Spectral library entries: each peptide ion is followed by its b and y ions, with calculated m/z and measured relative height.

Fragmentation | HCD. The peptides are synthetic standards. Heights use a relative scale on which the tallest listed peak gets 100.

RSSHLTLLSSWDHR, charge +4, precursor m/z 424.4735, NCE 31
312.178, 100 (y2)
468.231, 74 (b4)
341.685, 56 (b6++)
398.227, 38 (b7++)
427.205, 35 (y3)
787.348, 32 (y6)
175.119, 30 (y1)
613.284, 22 (y4)
234.619, 21 (b4++)
394.178, 17 (y6++)
700.316, 17 (y5)
900.432, 16 (y7)
291.161, 14 (b5++)
454.769, 12 (b8++)
795.447, 11 (b7)
682.363, 10 (b6)
331.172, 10 (b3)
307.146, 7 (y4++)
156.593, 7 (y2++)
557.786, 7 (y9++)
581.315, 6 (b5)
350.662, 6 (y5++)
507.262, 6 (y8++)
450.720, 6 (y7++)
214.106, 5 (y3++)
205.100, 2 (y4+++)
541.801, 2 (b10++)

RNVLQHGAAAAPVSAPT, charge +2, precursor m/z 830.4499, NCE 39
474.256, 100 (y5)
474.262, 100 (b9++)
217.118, 85 (y2)
438.744, 81 (b8++)
509.781, 56 (b10++)
545.299, 22 (b11++)
611.362, 21 (b5)
1089.591, 17 (b11)
1018.554, 9 (b10)
483.304, 7 (b4)
748.421, 6 (b6)
947.517, 5 (b9)
370.220, 3 (b3)
288.155, 3 (y3)
876.480, 3 (b8)
805.443, 3 (b7)
271.151, 3 (b2)
1372.744, 2 (b14)
593.826, 2 (b12++)
571.309, 1 (y6)
120.066, 1 (y1)
1443.781, 1 (b15)
1285.712, 1 (b13)
643.360, 1 (b13++)

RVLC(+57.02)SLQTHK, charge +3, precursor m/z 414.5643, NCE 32
369.261, 100 (b3)
616.324, 67 (b5)
256.177, 51 (b2)
284.172, 43 (y2)
385.219, 33 (y3)
529.292, 33 (b4)
513.278, 29 (y4)
713.394, 18 (y6)
626.362, 17 (y5)
147.113, 14 (y1)
729.408, 9 (b6)
265.149, 7 (b4++)
313.685, 4 (y5++)
873.425, 3 (y7)
857.466, 2 (b7)
185.134, 2 (b3++)
357.201, 2 (y6++)
193.113, 2 (y3++)
958.514, 2 (b8)
308.665, 1 (b5++)
437.216, 1 (y7++)
548.290, 1 (b9++)
142.589, 1 (y2++)
365.207, 1 (b6++)
543.292, 1 (y9++)

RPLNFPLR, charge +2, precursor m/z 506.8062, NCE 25
175.119, 100 (y1)
856.504, 76 (y7)
838.493, 67 (b7)
628.357, 32 (b5)
363.208, 13 (b6++)
288.203, 10 (y2)
428.756, 10 (y7++)
385.256, 7 (y3)
759.451, 6 (y6)
532.324, 5 (y4)
314.682, 4 (b5++)
254.161, 4 (b2)

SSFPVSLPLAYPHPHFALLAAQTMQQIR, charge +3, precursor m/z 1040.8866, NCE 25
1202.141, 100 (y21++)
1302.199, 17 (y23++)
1259.667, 14 (b12)
718.377, 12 (b7)
1400.260, 11 (y25++)
980.023, 11 (y17++)
1061.554, 9 (y18++)
975.504, 8 (y8)
1258.683, 7 (y22++)
518.261, 7 (b5)
1046.541, 7 (y9)
904.467, 4 (y7)
544.320, 4 (y4)
928.514, 4 (b9)
175.119, 3 (y1)
419.193, 3 (b4)
605.293, 3 (b6)
1097.073, 3 (y19++)
322.140, 2 (b3)

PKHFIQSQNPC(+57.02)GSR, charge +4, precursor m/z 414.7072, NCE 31
288.632, 100 (y5++)
479.203, 89 (y4)
319.172, 66 (y3)
576.256, 48 (y5)
175.119, 22 (y1)
540.783, 15 (b9++)
483.761, 14 (b8++)
419.732, 13 (b7++)
623.366, 11 (b5)
226.155, 10 (b2)
510.282, 9 (b4)
262.151, 7 (y2)
751.425, 7 (b6)
838.457, 4 (b7)
376.216, 3 (b6++)
312.187, 2 (b5++)

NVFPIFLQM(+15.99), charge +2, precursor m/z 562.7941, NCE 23
764.401, 100 (y6)
911.470, 90 (y7)
166.053, 72 (y1)
214.119, 71 (b2)
361.187, 63 (b3)
294.112, 43 (y2)
407.196, 40 (y3)
554.264, 32 (y4)
718.392, 27 (b6)
959.535, 27 (b8)
831.476, 19 (b7)
571.324, 14 (b5)
458.240, 10 (b4)